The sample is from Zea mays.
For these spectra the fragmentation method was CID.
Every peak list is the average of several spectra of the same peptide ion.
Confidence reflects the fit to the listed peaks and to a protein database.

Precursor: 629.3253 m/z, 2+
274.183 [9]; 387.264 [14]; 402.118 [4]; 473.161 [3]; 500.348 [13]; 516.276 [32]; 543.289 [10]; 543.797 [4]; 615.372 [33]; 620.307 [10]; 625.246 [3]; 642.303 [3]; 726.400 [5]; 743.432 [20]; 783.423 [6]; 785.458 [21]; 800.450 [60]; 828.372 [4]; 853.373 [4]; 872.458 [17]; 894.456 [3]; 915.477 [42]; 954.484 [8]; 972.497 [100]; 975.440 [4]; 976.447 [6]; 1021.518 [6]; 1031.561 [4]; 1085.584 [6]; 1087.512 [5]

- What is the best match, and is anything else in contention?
  GDIGDGQDILVR
Confidence in the match: 0.99

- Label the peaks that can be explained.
  y(2)	274.183
y(3)	387.264
y(4)	500.348
y(10)(2+)	543.289
y(10)(2+) M+1	543.797
y(5)	615.372
precursor-H2O(2+)	620.307
b(7)-H2O	625.246
y(6)-NH3	726.400
y(6)	743.432
y(7)-NH3	783.423
y(7)	800.450
y(8)	915.477
y(9)-H2O	954.484
y(9)	972.497
y(10)	1085.584